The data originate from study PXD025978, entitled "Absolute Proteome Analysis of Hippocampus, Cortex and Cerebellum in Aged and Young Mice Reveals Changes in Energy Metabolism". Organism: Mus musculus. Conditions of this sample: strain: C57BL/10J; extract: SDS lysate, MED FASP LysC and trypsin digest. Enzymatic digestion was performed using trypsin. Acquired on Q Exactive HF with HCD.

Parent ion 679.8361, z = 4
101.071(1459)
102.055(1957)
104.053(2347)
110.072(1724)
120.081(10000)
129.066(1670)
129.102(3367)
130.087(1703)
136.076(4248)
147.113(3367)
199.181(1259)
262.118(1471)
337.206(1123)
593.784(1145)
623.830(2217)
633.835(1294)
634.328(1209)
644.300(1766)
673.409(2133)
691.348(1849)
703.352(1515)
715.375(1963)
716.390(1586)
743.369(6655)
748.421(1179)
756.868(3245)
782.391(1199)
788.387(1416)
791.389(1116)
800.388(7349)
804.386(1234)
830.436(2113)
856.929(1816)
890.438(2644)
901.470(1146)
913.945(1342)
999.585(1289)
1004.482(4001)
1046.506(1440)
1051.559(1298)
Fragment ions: [(101.071, "imm Q"), (102.055, "imm E"), (104.053, "imm M"), (120.081, "imm F"), (129.102, "y1-H2O"), (130.087, "y1-NH3"), (147.113, "y1"), (262.118, "internal FN"), (633.835, "y11²⁺"), (644.300, "b6"), (691.348, "y12²⁺"), (715.375, "a7"), (743.369, "b7"), (756.868, "y13²⁺"), (800.388, "y14²⁺"), (856.929, "y15²⁺"), (890.438, "b8"), (913.945, "y16²⁺"), (1004.482, "b9")]
First choice: SVREDGVFNISMDNTCSLFRGLQK
Reliability: probable
Next best: n/a
Modifications: none
Chemical formula: C115H186N34O38S2
Calculated mass: 2715.3109 Da
Precursor error: +1.6 ppm
Matched intensity: 64%
Residues whose order the peaks leave open: S1-G6, N14-Q23